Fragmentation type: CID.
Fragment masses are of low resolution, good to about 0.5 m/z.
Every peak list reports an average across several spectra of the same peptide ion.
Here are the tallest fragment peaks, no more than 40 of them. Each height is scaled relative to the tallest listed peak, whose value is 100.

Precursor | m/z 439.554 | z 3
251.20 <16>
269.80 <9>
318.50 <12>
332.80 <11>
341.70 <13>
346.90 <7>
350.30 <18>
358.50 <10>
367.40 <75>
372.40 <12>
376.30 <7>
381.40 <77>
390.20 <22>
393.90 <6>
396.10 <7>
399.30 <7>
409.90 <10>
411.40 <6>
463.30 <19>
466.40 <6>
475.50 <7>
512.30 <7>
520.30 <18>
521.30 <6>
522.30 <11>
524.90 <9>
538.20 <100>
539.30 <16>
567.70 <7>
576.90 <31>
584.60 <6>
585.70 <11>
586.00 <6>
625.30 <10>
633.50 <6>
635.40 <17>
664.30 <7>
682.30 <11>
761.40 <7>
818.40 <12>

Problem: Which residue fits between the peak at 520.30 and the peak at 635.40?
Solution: The separation is 115.10, consistent with aspartate (D) at residue mass 115.03.

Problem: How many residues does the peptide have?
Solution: It contains 12 residues.

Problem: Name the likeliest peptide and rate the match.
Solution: LHVLGDGSDFEK, near certain

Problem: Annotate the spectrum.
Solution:
* 538.20 = y4
* 381.40 = b8-H2O^2
* 576.90 = b11-H2O^2
* 390.20 = b8^2 or y7-H2O^2
* 463.30 = b4
* 520.30 = b5
* 350.30 = b3
* 635.40 = b6
* 251.20 = b2
* 539.30 = y4 M+1
* 341.70 = y6^2
* 318.50 = b6^2
* 332.80 = y6-H2O^2
* 585.70 = b11^2
* 682.30 = y6
* 625.30 = y5
* 524.90 = y10-H2O^2
* 269.80 = y4^2
* 761.40 = b8-H2O
* 664.30 = y6-H2O
* 399.30 = y7^2
* 512.30 = b10-H2O^2
* 346.90 = b7^2

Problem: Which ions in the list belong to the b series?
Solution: b2, b3, b4, b5, b6, b7 and b11.

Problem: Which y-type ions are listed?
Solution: y4, y5, y6 and y7.

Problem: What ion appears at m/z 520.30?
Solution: It is b5 at m/z 520.30: the first 5 residues (LHVLG), charge 1+.

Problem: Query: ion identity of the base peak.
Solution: m/z 538.20 is assigned as y4, that is, the last 4 residues (DFEK), charge 1+.